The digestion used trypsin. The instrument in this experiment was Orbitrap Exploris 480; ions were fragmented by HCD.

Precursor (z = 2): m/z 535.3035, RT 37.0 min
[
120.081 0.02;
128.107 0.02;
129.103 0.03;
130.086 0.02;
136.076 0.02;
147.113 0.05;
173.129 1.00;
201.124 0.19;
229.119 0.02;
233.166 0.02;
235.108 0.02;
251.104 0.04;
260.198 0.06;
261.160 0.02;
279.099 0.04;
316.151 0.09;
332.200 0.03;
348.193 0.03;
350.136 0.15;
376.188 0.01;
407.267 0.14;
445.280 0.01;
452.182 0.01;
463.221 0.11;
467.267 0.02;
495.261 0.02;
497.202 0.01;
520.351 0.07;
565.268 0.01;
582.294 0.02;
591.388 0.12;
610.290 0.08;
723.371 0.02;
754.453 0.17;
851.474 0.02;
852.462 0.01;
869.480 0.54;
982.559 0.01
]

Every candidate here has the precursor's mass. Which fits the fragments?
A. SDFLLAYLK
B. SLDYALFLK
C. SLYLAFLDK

B
Ion types: b and y; matched: 5 for A, 10 for B and 4 for C.

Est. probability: 99%
Annotation: 147.113 y1, 260.198 y2, 407.267 y3, 520.351 y4, 591.388 y5, 754.453 y6, 869.480 y7, 982.559 y8, 201.124 b2, 316.151 b3, 129.103 y1-H2O, 130.086 y1-NH3, 851.474 y7-H2O, 173.129 a2, 229.119 int LD, 233.166 int LF-CO, 235.108 int YA, 251.104 int DY-CO, 261.160 int LF, 279.099 int DY, 332.200 int ALF, 348.193 int YAL, 350.136 int DYA, 445.280 int ALFL, 463.221 int LDYA, 495.261 int YALF, 120.081 F immonium, 136.076 Y immonium